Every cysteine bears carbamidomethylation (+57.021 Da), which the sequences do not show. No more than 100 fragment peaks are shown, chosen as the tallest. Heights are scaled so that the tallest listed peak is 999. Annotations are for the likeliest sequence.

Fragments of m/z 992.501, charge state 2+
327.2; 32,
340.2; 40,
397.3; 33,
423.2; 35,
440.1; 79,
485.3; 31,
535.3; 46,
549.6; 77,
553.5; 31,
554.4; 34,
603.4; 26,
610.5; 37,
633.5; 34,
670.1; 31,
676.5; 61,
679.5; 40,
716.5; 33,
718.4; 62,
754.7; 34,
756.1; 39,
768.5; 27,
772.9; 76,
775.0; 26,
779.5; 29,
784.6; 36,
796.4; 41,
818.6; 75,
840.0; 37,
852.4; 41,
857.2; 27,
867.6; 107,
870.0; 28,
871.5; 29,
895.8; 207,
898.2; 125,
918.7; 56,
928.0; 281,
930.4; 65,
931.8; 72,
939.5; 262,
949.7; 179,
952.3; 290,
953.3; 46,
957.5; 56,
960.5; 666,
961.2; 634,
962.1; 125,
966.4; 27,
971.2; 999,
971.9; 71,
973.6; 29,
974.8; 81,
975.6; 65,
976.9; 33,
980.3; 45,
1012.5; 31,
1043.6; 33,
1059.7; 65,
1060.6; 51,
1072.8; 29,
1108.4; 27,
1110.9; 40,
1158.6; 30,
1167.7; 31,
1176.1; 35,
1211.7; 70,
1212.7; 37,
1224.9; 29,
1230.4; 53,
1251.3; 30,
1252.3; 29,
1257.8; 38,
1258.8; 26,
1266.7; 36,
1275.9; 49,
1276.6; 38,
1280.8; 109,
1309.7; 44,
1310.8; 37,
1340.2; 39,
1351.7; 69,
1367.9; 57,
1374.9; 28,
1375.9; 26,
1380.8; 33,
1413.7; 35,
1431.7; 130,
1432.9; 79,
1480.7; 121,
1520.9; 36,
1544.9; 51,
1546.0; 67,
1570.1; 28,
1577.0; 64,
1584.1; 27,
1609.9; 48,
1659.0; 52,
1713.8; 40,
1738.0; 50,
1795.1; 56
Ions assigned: 327.2 b3, 535.3 b5-H2O, 553.5 b5, 610.5 b6, 718.4 y6, 768.5 a8, 796.4 b8, 1059.7 y10, 1060.6 y10 M+1, 1266.7 b13, 1413.7 y14-H2O, 1431.7 y14, 1432.9 y14 M+1, 1544.9 y15, 1577.0 b15
Peptide: [+43.0058]-SPVILGVSEGAGRYM[+15.9949]GGFK
Conf.: 35%

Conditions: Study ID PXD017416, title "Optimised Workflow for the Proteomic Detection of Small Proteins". Derived from Bacillus subtilis subsp. subtilis str. 168. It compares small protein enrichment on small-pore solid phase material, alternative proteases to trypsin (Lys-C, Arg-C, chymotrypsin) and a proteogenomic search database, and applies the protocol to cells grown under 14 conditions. Recorded for this sample: strain: 168 trp+; material: cells; extract: Lys-C digest; method: LTQ Orbitrap Elite, CID. Protein cleavage by trypsin. Fragment ions were generated by CID. Fragment masses are of low resolution, good to about 0.5 m/z.